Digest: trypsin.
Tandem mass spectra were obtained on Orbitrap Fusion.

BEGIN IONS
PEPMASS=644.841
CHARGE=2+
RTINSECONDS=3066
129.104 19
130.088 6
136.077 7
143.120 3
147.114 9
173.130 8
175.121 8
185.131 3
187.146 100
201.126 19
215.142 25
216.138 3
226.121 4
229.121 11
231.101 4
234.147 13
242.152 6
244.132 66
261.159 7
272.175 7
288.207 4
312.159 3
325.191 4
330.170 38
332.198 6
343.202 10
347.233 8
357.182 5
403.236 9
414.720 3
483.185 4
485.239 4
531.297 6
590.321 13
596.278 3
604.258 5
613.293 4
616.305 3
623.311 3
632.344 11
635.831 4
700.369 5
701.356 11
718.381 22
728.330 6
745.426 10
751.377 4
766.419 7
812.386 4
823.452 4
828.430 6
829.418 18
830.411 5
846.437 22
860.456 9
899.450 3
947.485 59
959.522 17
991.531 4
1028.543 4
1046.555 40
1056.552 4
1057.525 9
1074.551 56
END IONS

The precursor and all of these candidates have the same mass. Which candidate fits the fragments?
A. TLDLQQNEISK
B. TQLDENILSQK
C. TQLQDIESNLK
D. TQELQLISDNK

Option A: TLDLQQNEISK. Count of matched b and y ions: 10 for A, 2 for B, 3 for C and 3 for D.

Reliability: secure
Annotation: 147.114 -> y1, 234.147 -> y2, 347.233 -> y3, 590.321 -> y5, 718.381 -> y6, 846.437 -> y7, 959.522 -> y8, 1074.551 -> y9, 215.142 -> b2, 330.170 -> b3, 129.104 -> y1-H2O, 130.088 -> y1-NH3, 216.138 -> y2-H2O, 700.369 -> y6-H2O, 701.356 -> y6-NH3, 828.430 -> y7-H2O, 829.418 -> y7-NH3, 414.720 -> y7-H2O++, 1056.552 -> y9-H2O, 1057.525 -> y9-NH3, 312.159 -> b3-H2O, 187.146 -> a2, 173.130 -> int. IS-CO, 201.126 -> int. IS, 229.121 -> int. LD, 242.152 -> int. LQ, 357.182 -> int. DLQ, 485.239 -> int. DLQQ